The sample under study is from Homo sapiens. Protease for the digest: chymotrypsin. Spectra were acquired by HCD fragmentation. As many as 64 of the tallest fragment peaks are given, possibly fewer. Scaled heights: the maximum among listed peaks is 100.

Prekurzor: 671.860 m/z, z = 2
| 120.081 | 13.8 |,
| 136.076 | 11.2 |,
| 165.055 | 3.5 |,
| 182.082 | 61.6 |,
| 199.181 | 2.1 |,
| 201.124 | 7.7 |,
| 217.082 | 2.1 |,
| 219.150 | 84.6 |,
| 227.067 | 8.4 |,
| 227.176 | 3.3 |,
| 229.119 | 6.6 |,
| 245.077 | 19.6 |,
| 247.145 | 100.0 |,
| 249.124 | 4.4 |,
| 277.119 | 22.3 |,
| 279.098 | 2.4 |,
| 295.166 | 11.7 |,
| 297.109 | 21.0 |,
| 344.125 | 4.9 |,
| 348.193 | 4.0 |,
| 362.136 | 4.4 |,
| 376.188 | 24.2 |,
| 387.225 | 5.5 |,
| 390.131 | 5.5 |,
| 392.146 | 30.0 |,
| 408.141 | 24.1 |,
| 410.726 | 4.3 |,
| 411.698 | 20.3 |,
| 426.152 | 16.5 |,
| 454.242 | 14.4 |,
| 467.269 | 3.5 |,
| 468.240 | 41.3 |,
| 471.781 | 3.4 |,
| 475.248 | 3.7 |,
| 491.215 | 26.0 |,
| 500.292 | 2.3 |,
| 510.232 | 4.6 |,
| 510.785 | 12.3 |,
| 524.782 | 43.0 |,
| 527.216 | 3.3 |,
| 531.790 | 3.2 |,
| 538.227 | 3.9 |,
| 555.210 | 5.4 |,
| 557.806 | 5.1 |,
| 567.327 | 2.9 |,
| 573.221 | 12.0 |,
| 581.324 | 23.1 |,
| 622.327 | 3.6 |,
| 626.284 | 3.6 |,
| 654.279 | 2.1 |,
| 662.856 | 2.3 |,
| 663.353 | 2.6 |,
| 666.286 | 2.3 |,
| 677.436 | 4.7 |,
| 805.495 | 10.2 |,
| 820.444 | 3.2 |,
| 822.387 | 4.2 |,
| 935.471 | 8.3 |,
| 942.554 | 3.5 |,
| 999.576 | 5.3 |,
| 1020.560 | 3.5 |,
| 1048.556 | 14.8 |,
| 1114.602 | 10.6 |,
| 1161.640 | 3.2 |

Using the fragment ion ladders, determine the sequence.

The precursor sits at m/z 671.860 with charge 2+, so the neutral mass is 1341.705 Da.

y ladder (C-terminus first), start = water + proton (19.018):
y1 182.082: +163.064 = Y
y2 295.166: +113.084 = L/I
y? 677.436: +382.270 = an unresolved gap
y? 805.495: +128.059 = Q
y? 942.554: +137.059 = H
y? 999.576: +57.022 = G
y? 1114.602: +115.026 = D
Subtract the last y ion from the whole peptide (MH+): 228.11 = a gap consistent with D + L/I, or E + V, or M + P

Reading the b ions from the N-terminus, with a proton (1.007) as the start:
b2 229.119: +228.112 = a gap consistent with D + L/I, or E + V, or M + P
b? 538.227: +309.108 = an unresolved gap
b? 666.286: +128.059 = Q
b? 822.387: +156.101 = R
b? 935.471: +113.084 = L/I
b? 1048.556: +113.085 = L/I
b? 1161.640: +113.084 = L/I
Remainder from the last b ion to MH+ minus water: 163.06 = Y

Combined: (228.112 Da)DGHQRLLLY. These steps give only the mass of each gap. L stands for leucine or isoleucine, which have the same mass.

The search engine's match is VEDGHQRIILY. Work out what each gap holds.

228.112 = VE (calculated 228.111)
The peptide's calculated mass is 1341.704 Da.

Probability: 0.99
Marked peaks: {"imm Y": 136.076, "y1": 182.082, "a2": 201.124, "b2": 229.119, "y2": 295.166, "b7++": 411.698, "b8++": 468.240, "y7++": 471.781, "y8++": 500.292, "a5": 510.232, "b9++": 524.782, "b5": 538.227, "y9++": 557.806, "b10++": 581.324, "y10++": 622.327, "parent-H2O++": 662.856, "parent-NH3++": 663.353, "b6": 666.286, "y5": 677.436, "y6": 805.495, "b7": 822.387, "b8": 935.471, "y7": 942.554, "y8": 999.576, "a9": 1020.560, "b9": 1048.556, "y9": 1114.602, "b10": 1161.640}